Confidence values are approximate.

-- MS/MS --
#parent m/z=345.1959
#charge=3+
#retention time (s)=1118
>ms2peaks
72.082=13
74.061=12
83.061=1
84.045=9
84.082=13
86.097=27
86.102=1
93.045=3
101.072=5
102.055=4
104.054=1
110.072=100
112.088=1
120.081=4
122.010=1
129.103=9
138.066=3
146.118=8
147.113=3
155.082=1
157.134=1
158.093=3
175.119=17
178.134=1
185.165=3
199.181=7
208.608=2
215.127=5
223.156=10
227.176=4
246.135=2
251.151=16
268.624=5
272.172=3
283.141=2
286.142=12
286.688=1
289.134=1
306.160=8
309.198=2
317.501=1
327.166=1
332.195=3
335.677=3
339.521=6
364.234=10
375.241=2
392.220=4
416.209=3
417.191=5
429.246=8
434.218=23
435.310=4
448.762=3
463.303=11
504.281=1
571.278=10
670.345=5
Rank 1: HLLVHQMR [99%]
Mods: none; Chemical formula: C45H76N16O10S; Theoretical neutral mass: 1032.5651 Da; Matched intensity: 75%; Backbone bonds with an ion: 7 of 7; Source protein: Zinc finger protein 276 (ZNF276, Q8N554); Protein positions: 510-517; Taxon: Homo sapiens; Observed mass: 1032.566 Da; Order taken from the database: none
Peak labels: V immonium = 72.082 | Q-NH3 immonium = 84.045 | L/I immonium = 86.097 | Q immonium = 101.072 | M immonium = 104.054 | H immonium = 110.072 | R-NH3 immonium = 112.088 | y1-NH3 = 158.093 | y1 = 175.119 | LL-CO internal = 199.181 | a2 = 223.156 | LL internal = 227.176 | b2 = 251.151 | y4^2 = 286.142 | y2-NH3 = 289.134 | y2 = 306.160 | y5-NH3^2 = 327.166 | y5^2 = 335.677 | precursor-NH3^3 = 339.521 | b3 = 364.234 | y6^2 = 392.220 | y3-H2O = 416.209 | y3-NH3 = 417.191 | y3 = 434.218 | a4 = 435.310 | y7^2 = 448.762 | b4 = 463.303 | y4 = 571.278 | y5 = 670.345

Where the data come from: Sample origin: Homo sapiens. The protein sample was treated with trypsin for digestion. Fragmentation used: HCD.